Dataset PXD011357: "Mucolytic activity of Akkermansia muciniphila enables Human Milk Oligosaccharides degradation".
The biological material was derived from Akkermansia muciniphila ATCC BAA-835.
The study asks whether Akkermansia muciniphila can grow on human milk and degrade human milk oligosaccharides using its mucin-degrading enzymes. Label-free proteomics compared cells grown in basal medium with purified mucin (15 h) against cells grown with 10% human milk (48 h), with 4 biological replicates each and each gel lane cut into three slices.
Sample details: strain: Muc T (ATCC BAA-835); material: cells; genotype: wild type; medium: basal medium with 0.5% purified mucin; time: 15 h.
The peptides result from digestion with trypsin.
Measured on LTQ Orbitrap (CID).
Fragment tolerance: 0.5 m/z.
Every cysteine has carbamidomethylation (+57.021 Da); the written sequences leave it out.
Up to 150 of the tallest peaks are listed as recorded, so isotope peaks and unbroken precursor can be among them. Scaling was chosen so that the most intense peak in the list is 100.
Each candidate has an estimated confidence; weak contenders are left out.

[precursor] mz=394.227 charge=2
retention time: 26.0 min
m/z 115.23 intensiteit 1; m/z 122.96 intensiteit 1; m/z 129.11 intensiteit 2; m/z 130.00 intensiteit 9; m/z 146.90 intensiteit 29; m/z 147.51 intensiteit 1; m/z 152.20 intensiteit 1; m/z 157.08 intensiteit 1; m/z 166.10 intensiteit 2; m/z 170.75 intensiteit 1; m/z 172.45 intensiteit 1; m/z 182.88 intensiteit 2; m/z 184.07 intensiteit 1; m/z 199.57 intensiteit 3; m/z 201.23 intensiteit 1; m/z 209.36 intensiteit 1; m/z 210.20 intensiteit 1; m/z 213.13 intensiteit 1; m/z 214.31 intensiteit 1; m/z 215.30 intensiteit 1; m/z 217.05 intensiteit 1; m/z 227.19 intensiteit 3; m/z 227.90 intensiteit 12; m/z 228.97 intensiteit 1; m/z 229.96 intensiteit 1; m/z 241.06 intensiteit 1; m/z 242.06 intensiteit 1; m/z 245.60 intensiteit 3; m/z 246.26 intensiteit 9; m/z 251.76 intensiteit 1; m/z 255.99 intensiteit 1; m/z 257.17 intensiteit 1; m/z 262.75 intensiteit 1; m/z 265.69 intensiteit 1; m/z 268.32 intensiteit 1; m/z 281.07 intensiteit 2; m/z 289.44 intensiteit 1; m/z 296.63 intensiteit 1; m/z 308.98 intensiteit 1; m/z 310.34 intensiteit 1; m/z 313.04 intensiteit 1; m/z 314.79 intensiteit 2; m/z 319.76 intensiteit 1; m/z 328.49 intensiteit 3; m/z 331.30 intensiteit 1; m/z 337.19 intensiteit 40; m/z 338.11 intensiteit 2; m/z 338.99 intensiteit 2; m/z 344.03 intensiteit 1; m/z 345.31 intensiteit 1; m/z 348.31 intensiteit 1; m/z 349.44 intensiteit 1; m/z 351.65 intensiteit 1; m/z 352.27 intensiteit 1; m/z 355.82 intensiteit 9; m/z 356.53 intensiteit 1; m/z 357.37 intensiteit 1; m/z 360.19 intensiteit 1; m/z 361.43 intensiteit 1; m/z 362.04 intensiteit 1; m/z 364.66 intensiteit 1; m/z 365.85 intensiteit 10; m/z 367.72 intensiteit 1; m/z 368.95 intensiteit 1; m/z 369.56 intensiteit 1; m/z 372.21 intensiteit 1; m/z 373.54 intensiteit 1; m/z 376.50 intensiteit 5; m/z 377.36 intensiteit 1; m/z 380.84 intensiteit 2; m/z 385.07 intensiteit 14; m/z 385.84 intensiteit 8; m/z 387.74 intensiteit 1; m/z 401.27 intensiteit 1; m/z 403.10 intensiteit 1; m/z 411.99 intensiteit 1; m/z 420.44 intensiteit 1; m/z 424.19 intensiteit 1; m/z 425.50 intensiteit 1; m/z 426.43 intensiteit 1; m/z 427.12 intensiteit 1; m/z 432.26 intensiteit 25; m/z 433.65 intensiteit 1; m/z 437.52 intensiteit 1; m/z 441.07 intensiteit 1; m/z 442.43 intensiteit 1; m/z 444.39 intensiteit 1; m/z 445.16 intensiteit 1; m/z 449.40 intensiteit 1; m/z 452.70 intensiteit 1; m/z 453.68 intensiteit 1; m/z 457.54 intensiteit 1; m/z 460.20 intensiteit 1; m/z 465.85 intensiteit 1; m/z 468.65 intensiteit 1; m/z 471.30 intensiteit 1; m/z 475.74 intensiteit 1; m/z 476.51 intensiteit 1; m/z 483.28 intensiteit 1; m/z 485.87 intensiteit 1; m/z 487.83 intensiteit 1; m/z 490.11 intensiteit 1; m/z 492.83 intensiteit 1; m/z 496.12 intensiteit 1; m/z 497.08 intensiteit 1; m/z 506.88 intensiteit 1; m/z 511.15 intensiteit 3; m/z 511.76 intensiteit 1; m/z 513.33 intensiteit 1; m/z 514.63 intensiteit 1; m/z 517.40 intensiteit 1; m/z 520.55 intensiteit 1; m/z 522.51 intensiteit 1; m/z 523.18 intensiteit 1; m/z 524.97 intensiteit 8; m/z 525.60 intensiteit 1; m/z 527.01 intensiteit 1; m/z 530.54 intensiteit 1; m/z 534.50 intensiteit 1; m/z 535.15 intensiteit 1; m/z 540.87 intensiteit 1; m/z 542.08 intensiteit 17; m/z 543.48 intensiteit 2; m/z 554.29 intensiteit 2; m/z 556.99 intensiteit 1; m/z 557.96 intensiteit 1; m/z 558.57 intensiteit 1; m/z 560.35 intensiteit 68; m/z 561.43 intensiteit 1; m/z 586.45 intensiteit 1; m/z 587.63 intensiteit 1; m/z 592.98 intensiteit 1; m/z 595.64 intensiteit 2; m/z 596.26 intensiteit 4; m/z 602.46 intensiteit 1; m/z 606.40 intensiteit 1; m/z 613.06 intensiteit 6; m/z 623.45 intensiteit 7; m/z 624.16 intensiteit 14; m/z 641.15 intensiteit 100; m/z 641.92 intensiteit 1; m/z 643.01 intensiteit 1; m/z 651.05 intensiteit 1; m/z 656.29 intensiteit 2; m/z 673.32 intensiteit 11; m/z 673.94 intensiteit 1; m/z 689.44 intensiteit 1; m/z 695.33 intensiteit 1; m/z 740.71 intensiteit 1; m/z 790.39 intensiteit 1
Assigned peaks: 146.90 y1, 246.26 y2, 432.26 y3, 560.35 y4, 673.32 y5, 337.19 y5^2, 365.85 y6^2, 227.90 b3, 355.82 b4, 542.08 b5, 641.15 b6, 130.00 y1-NH3, 656.29 y5-NH3, 524.97 b5-NH3, 624.16 b6-NH3, 385.07 precursor-H2O^2, 561.43 y4 isotope
Rank 1: GGLQWVK
Probability: 99%
Modifications: none; Molecular formula: C37H58N10O9; Explained intensity: 76%; Bond coverage: 6 of 6; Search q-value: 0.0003; From protein: Sulfatase (Amuc_0451, B2UNH7); Location: 271-277; Species: Akkermansia muciniphila; Precursor neutral mass: 786.439 Da